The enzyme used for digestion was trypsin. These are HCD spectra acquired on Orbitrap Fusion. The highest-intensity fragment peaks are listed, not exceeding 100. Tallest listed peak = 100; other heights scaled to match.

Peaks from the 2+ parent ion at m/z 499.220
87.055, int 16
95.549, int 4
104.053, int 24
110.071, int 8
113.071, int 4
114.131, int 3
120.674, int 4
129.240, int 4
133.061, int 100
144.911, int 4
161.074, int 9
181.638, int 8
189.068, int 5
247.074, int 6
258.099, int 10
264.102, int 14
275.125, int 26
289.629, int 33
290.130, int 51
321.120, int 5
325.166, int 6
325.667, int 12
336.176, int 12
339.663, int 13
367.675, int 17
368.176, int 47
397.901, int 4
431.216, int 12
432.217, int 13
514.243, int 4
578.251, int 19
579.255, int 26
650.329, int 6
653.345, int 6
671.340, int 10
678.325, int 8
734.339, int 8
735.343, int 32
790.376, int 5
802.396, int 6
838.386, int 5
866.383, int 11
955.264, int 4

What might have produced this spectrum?
HHGVM(ox)VGMN (99%)

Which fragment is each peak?
  87.055 imm N
  104.053 imm M
  110.071 imm H
  133.061 y1
  161.074 internal-GM-CO
  189.068 internal-GM
  247.074 y2-NH3
  264.102 y2
  275.125 b2
  289.629 b5 2+
  321.120 y3
  367.675 b7 2+
  431.216 b4
  578.251 b5
  734.339 b7

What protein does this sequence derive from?
Actin-8 (ACT8, Q96293), residues 42 to 50; number of other genes with the same peptide: 4.

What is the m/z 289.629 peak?
The peak at m/z 289.629 is assigned to b5 2+, which represents the first 5 residues (HHGVM), charge 2+.